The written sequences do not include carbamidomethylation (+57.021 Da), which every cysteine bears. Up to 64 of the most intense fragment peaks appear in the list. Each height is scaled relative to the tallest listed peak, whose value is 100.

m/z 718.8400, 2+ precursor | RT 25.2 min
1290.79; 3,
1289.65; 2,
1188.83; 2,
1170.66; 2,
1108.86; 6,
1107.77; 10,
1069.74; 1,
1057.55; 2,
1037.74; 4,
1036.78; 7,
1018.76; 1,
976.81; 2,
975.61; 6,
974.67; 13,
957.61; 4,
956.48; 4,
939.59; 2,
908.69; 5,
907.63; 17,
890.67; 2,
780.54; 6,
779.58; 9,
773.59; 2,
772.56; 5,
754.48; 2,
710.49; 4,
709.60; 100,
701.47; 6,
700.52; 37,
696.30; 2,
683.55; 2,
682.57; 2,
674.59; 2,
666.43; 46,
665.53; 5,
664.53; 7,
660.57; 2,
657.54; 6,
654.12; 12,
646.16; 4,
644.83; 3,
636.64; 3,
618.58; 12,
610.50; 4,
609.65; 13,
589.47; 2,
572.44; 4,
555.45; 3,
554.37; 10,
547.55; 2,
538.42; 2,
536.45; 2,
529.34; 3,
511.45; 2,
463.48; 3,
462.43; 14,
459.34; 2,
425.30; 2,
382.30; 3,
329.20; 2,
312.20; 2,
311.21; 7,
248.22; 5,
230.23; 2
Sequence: EAQAEKDSDTLTK picked at isotope +1
Assignment confidence: probable
Mods: none | Chemical formula: C58H98N16O26 | Bonds covered: 9 of 12 | Source protein: Uncharacterized protein (NWMN_1631, A0A0H3KH29) | Position in protein: 291-303 | Protein's organism: Staphylococcus aureus
Peak identities:
y2 248.22
y4 462.43
y6 664.53
y7 779.58
y8 907.63
y9 1036.78
y10 1107.77
y10^2+ 554.37
y11^2+ 618.58
y12^2+ 654.12
b5 529.34
b6 657.54
b7 772.56
b9 974.67
b11 1188.83
y8-17 890.67
y11-18^2+ 609.65
b4-18 382.30
b5-18 511.45
b7-18 754.48
b9-17 957.61
b10-18 1057.55
b11-18 1170.66
p-18^2+ 709.60
y4 M+1 463.48
b7 M+1 773.59
y7 M+1 780.54
y8 M+1 908.69
b9 M+1 975.61
y9 M+1 1037.74
y10 M+1 1108.86

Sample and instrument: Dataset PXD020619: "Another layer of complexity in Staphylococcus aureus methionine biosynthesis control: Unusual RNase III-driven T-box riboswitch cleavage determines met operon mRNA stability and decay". The sample was prepared from Staphylococcus aureus subsp. aureus str. Newman. enzyme=trypsin. These are CID spectra. Low-resolution MS/MS; allow 0.5 m/z on fragment masses.